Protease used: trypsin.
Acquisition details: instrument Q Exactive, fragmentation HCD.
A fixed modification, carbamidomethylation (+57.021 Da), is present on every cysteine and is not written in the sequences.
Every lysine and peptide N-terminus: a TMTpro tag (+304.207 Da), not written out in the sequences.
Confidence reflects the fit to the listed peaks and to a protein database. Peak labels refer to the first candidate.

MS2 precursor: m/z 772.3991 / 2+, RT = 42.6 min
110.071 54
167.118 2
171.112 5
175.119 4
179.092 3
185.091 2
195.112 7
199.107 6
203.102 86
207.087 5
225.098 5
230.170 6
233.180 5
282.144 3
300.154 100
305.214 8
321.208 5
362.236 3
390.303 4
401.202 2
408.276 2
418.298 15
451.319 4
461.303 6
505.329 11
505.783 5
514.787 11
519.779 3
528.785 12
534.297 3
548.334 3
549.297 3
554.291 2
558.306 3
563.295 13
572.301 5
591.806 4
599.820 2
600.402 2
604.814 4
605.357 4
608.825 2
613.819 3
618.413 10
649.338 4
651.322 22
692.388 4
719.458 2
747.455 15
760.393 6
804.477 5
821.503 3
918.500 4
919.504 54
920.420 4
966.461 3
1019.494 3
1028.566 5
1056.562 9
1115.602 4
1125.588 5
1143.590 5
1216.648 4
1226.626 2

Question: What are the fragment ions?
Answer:
203.10,y2
300.15,y3
401.20,y4
418.30,b1
505.33,b2
618.41,b3
747.46,b4
804.48,b5
919.50,b6
1056.56,b7
528.79,b7++
1143.59,b8
572.30,b8++
185.09,y2-H2O
282.14,y3-H2O
600.40,b3-H2O
519.78,b7-H2O++
1125.59,b8-H2O
563.30,b8-H2O++
1226.63,b9-H2O
613.82,b9-H2O++
390.30,a1
719.46,a4
1028.57,a7
1115.60,a8
167.12,int PP-CO
171.11,int TP-CO
195.11,int PP
199.11,int TP
207.09,int HS-H2O
225.10,int HS
110.07,immonium H
305.21,whole tag

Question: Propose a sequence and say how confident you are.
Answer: LSLEGDHSTPPS - 99%